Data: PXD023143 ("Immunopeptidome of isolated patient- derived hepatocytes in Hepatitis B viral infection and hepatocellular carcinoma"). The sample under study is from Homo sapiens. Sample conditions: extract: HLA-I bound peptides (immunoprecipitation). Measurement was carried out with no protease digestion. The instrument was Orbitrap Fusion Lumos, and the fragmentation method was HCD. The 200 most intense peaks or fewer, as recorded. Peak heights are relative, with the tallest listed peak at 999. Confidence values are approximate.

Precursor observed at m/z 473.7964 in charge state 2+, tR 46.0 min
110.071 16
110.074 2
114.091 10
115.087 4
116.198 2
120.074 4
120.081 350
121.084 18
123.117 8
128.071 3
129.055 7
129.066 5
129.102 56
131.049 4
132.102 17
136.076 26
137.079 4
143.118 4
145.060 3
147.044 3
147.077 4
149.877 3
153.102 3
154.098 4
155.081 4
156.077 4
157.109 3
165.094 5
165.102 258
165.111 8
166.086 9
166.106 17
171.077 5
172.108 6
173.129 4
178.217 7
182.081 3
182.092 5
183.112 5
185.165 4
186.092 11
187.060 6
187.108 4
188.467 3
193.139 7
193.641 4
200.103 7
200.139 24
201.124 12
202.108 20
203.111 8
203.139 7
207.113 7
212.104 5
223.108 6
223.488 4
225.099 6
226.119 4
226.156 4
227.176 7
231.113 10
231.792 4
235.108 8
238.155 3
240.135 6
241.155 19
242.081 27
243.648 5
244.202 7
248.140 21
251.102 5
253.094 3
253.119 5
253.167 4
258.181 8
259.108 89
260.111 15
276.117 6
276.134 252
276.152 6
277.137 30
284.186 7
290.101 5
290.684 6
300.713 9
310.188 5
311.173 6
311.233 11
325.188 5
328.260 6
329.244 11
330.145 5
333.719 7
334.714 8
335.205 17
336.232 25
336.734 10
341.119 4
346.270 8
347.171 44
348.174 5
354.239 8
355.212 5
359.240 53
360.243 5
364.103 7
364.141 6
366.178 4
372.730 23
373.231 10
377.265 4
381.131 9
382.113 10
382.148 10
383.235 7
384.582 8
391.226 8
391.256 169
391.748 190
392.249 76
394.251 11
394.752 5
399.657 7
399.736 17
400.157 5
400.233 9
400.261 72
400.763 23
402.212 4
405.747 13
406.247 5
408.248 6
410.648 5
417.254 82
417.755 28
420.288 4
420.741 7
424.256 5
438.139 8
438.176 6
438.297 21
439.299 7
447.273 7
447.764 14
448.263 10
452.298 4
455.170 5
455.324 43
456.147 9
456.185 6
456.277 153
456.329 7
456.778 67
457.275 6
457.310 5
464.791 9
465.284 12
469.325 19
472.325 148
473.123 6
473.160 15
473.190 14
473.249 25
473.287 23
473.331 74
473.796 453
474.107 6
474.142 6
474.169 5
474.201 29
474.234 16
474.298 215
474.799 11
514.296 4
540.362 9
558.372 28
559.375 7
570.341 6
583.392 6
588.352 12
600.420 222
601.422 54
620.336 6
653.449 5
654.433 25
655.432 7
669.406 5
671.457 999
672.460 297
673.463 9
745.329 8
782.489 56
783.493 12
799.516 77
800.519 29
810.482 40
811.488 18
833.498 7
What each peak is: 132.102 is y1 | 203.139 is y2 | 359.240 is y3 | 600.420 is y5 | 300.713 is y5^2 | 671.457 is y6 | 336.232 is y6^2 | 799.516 is y7 | 400.261 is y7^2 | 276.134 is b2 | 347.171 is b3 | 588.352 is b5 | 372.730 is b6^2 | 408.248 is b7^2 | 114.091 is y1-18 | 583.392 is y5-17 | 654.433 is y6-17 | 782.489 is y7-17 | 391.748 is y7-17^2 | 259.108 is b2-17 | 330.145 is b3-17 | 570.341 is b5-18 | 399.736 is b7-17^2 | 248.140 is a2 | 464.791 is prec-18^2 | 465.284 is prec-17^2 | 473.796 is prec^2 | 172.108 is internal-QA-28 | 200.103 is internal-QA | 200.139 is internal-AK | 469.325 is internal-AKIR | 120.081 is imm F | 121.084 is imm F iso1 | 260.111 is b2-17 iso1 | 277.137 is b2 iso1 | 336.734 is y6^2 iso1 | 348.174 is b3 iso1 | 360.243 is y3 iso1 | 373.231 is b6^2 iso1 | 392.249 is y7-17^2 iso1 | 400.233 is b7-17^2 iso1 | 400.763 is y7^2 iso1 | 601.422 is y5 iso1 | 655.432 is y6-17 iso1 | 672.460 is y6 iso1 | 673.463 is y6 iso2 | 783.493 is y7-17 iso1 | 800.519 is y7 iso1
Ranked matches:
  FQAKIRAL | high
PTMs: none; Elemental formula: C44H75N13O10; Precursor mass error: +2.4 ppm; Bond coverage: 6 of 7; Taxon: Homo sapiens; Observed mass: 945.578 Da; Residues the ladder does not order: K4-I5